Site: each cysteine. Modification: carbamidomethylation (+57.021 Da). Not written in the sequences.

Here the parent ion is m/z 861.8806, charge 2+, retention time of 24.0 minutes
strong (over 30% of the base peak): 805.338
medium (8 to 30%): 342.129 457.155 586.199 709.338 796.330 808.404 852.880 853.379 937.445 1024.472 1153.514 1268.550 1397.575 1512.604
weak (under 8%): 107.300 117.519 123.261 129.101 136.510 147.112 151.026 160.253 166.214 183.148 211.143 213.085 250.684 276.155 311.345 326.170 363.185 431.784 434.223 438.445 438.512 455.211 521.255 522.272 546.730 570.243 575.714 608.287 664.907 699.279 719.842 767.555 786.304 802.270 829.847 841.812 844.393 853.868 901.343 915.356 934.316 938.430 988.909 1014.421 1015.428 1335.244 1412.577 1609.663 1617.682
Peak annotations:
147.112	y1
276.155	y2
363.185	y3
434.223	y4
521.255	y5
608.287	y6
709.338	y7
808.404	y8
937.445	y9
1024.472	y10
1153.514	y11
1268.550	y12
1397.575	y13
1512.604	y14
1609.663	y15
805.338	y15++
211.143	b2
326.170	b3
455.211	b4
570.243	b5
699.279	b6
786.304	b7
915.356	b8
1014.421	b9
129.101	y1-H2O
796.330	y15-H2O++
183.148	a2
852.880	precursor-H2O++
213.085	PD internal
342.129	PDE internal
457.155	PDED internal
586.199	PDEDE internal
853.379	precursor-H2O++ isotope
1015.428	b9 isotope
What it could be:
1. IPDEDESEVTSSASEK, 99%
Modified residues: none
Neutral mass: 1721.747 Da

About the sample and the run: The sample: run type: standard. Dissociation method: HCD. The peptides are synthetic standards.